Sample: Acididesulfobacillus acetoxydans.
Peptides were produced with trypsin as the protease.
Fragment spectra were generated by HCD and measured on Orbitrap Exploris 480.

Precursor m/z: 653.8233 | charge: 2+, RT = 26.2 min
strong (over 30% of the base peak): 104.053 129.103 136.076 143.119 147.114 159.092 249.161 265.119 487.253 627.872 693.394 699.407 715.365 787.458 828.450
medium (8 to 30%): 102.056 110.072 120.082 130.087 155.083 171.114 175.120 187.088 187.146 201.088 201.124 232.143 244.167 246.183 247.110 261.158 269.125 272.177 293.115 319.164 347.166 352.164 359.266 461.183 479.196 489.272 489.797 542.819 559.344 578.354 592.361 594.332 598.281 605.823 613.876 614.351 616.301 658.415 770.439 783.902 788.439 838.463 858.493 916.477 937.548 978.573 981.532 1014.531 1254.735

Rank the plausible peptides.
EYWIVEPENK
ID confidence: confident

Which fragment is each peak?
a1 at 102.06, y1-H2O at 129.10, y1-NH3 at 130.09, Y immonium at 136.08, y1 at 147.11, W immonium at 159.09, y2 at 261.16, a2 at 265.12, b2 at 293.12, b3-H2O at 461.18, b3 at 479.20, y4 at 487.25, y5-H2O at 598.28, y5 at 616.30, y6 at 715.37, y7 at 828.45, y8 at 1014.53
Probably mixed in: YLKGQGRPLAVAMPGNTAEVAEIVK (4+, m/z 653.87): y2 at 246.18, y3 at 359.27, y5 at 559.34, y6 at 658.42, y7 at 787.46, y8 at 858.49, b12 at 1254.74